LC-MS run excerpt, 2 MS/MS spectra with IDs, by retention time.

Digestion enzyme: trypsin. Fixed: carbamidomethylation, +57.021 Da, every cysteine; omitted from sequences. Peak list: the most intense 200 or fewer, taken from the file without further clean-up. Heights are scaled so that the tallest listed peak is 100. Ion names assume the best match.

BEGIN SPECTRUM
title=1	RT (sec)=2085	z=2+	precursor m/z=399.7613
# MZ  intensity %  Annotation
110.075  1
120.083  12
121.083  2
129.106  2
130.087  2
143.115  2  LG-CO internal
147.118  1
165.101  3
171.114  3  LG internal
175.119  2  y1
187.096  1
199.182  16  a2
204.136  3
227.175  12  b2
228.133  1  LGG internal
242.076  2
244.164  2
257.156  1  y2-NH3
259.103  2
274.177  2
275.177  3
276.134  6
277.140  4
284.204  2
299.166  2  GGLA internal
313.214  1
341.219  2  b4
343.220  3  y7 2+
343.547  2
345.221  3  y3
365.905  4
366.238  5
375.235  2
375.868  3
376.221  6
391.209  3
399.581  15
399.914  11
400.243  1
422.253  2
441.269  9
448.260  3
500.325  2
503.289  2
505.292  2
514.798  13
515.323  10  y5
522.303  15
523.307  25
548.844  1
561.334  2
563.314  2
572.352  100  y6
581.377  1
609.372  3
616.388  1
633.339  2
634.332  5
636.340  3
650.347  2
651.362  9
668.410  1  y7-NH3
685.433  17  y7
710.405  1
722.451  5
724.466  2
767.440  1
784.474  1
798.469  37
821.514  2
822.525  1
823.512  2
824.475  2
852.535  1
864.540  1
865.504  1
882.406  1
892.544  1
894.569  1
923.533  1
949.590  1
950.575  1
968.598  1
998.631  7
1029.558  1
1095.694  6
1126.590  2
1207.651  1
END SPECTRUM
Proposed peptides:
1. LLGGLAVR (prob. 95%)
Chemical formula: C36H67N11O9
Error: -5.3 ppm
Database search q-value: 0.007

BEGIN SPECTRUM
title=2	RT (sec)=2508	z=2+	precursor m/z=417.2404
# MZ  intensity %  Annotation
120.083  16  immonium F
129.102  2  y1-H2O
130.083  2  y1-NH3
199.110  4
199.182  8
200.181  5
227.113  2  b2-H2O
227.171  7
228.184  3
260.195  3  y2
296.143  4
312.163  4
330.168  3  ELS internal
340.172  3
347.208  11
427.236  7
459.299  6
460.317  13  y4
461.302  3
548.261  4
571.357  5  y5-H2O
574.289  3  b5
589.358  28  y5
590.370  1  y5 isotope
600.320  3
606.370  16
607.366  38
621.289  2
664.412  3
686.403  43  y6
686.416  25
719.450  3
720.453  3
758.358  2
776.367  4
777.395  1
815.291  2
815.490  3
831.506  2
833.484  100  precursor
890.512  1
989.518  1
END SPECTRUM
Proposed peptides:
1. FPELSLK (prob. 90%)
Chemical formula: C40H64N8O11
Error: -3.8 ppm
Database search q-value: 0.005